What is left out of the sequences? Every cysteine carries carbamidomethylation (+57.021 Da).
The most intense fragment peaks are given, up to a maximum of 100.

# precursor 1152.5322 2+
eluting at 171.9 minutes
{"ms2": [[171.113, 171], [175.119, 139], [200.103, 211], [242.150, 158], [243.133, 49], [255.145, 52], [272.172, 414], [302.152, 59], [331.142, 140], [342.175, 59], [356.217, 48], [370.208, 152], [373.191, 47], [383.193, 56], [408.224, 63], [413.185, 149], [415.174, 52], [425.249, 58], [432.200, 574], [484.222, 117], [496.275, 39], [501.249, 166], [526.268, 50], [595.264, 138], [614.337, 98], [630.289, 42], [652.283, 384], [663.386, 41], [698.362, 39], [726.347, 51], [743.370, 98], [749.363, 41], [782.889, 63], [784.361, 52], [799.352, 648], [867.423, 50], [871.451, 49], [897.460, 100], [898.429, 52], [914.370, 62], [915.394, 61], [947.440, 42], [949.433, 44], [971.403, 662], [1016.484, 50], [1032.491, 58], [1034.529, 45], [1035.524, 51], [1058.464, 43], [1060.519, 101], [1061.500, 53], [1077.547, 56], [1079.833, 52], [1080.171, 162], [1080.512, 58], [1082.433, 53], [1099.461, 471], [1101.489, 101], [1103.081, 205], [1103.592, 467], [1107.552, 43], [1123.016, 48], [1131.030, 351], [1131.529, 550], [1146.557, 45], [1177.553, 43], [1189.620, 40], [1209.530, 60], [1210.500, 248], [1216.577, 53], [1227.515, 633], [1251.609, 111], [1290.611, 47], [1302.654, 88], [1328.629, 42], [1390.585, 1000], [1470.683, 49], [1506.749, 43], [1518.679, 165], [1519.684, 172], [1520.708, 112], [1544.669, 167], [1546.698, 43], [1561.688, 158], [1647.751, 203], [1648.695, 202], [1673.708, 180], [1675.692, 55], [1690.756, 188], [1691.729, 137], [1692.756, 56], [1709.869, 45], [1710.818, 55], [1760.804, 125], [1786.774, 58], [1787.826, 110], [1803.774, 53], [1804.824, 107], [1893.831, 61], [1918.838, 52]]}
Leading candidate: GIAQMLEK[Carbamyl]YQQGDFGYCPR
Confidence: firm
Mods: carbamylation on K8
Molecular formula: C100H150N28O31S2
Explained intensity: 57%
Bonds covered: 17 of 18
From protein: Casein kinase II subunit beta (CSNK2B, P67870)
Location: 93-111
Protein's organism: Homo sapiens
Residues whose order the peaks leave open: G1-I2
Ions assigned: 175.119 is y1 +R | 272.172 is y2 +P | 432.200 is y3 +C | 595.264 is y4 +Y | 652.283 is y5 +G | 799.352 is y6 +F | 914.370 is y7 +D | 971.403 is y8 +G | 1099.461 is y9 +Q | 1227.515 is y10 +Q | 1390.585 is y11 +Y | 1561.688 is y12 +K[Carbamyl] | 171.113 is b2 +GI | 242.150 is b3 +A | 370.208 is b4 +Q | 501.249 is b5 +M | 614.337 is b6 +L | 743.370 is b7 +E | 1077.547 is b9 +K[Carbamyl]Y | 255.145 is y2-NH3 | 415.174 is y3-NH3 | 1082.433 is y9-NH3 | 1210.500 is y10-NH3 | 1544.669 is y12-NH3 | 1673.708 is y13-NH3 | 1786.774 is y14-NH3 | 1058.464 is y17-H2O++ | 484.222 is b5-NH3 | 726.347 is b7-NH3 | 897.460 is b8-NH3 | 1060.519 is b9-NH3 | 1692.756 is b15-NH3 | 200.103 is int(AQ) | 243.133 is int(LE) | 331.142 is int(AQM) | 373.191 is int(QML)

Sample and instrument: Sampled organism(s): Homo sapiens. The sample: strain: LoVo. Proteins were proteolysed with trypsin. Fragmentation method: HCD.